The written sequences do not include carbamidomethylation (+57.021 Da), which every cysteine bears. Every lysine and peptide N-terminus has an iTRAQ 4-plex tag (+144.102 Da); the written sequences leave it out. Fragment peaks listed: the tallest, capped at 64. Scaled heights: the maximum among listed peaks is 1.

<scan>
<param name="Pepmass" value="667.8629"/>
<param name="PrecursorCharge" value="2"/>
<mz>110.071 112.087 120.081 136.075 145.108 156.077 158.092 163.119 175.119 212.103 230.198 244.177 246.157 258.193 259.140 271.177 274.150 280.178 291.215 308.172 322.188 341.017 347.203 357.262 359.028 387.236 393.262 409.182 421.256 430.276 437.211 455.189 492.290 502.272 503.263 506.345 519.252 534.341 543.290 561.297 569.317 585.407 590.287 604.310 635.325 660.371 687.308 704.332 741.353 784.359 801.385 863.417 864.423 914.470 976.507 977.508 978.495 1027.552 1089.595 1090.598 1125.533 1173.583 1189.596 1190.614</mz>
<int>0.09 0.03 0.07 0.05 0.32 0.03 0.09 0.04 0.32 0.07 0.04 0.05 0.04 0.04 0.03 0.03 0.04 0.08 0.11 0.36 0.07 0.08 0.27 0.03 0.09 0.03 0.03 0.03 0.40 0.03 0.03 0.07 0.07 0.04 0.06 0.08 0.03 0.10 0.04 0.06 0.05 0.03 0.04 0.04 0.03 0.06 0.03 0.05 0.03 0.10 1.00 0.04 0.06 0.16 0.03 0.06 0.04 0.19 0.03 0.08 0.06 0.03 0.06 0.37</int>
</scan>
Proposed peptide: YLIPNAGDATR [confident]
Modifications: only the fixed ones | Formula: C56[13C]3H95N16[15N]O18 | Calculated monoisotopic mass: 1333.7112 Da | Precursor mass error: +0.0 ppm | Share of listed intensity explained: 62% | Order not shown by the fragments: G7-D8, A9-T10
Fragment assignments:
Imm-R-NH3	112.087
Imm-Y	136.075
whole tag	145.108
y1-NH3	158.092
y1	175.119
int PN	212.103
y2-NH3	259.140
a1	280.178
b1	308.172
y3	347.203
a2	393.262
b2	421.256
int PNAGD	455.189
a3	506.345
y5	519.252
b3	534.341
y6	590.287
y7-NH3	687.308
y7	704.332
y8-NH3	784.359
y8	801.385
y9	914.470
y10	1027.552

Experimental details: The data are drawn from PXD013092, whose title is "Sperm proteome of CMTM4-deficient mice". Organism(s): Mus musculus. Recorded for this sample: material: sperm; itraq mix: Cmtm4 knockout and wild type. Protein digestion was performed with trypsin. Tandem mass spectra were obtained on Q Exactive.